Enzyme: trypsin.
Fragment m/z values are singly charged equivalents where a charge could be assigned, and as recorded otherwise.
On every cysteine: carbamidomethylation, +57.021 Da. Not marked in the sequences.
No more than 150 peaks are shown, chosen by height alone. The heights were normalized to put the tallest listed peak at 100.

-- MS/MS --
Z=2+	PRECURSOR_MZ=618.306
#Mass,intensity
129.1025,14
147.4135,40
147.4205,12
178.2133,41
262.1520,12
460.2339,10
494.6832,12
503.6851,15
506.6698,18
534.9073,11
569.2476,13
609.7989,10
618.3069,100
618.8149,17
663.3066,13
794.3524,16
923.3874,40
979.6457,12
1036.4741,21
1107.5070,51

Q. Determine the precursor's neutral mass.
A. First m/z − 1.00728, then × 2: 1234.597 Da.

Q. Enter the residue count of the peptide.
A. Peptide length = 11 residues.

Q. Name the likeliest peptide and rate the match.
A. KAIEMAQSDSR
Probability correct: 99%

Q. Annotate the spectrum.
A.
262.15	y2
609.80	prec-NH3 2+
618.31	prec 2+
663.31	y6
794.35	y7
923.39	y8
1036.47	y9
1107.51	y10